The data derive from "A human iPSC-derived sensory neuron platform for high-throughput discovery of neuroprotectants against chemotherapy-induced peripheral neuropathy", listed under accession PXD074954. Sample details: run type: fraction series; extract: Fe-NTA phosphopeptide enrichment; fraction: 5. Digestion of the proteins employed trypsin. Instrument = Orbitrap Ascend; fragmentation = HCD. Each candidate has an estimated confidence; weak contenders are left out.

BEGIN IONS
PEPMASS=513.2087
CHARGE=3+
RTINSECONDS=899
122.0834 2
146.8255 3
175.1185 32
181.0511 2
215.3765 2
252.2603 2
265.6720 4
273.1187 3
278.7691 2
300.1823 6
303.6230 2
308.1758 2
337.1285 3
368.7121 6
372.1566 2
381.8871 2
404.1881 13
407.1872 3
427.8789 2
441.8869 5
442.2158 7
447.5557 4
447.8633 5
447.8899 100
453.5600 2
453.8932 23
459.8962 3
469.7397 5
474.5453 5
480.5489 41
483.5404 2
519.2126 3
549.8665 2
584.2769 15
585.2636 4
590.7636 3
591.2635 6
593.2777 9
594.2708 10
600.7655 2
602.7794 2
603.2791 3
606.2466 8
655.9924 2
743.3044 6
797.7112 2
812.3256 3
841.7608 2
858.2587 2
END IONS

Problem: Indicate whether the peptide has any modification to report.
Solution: Yes: a TMTpro tag on the N-terminus, phosphorylation on S1 and phosphorylation on S3.

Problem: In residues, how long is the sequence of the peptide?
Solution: 9 amino acid residues.

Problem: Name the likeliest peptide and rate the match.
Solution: [TMTpro]-S[Phospho]RS[Phospho]HSDNDR - 0.99

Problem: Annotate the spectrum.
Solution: 175.1185 -> y1; 265.6720 -> b2-98^2; 273.1187 -> y2-17; 303.6230 -> y5^2; 372.1566 -> y6^2; 404.1881 -> y3; 480.5489 -> precursor-98^3; 519.2126 -> y4; 606.2466 -> y5; 743.3044 -> y6; 812.3256 -> y7-98

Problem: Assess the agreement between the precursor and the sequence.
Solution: The mass error is -0.1 ppm, as the calculated m/z is 513.2087.

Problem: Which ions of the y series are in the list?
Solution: y1, y3, y4, y5 and y6.

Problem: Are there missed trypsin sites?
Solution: Missed sites: 1, after R2.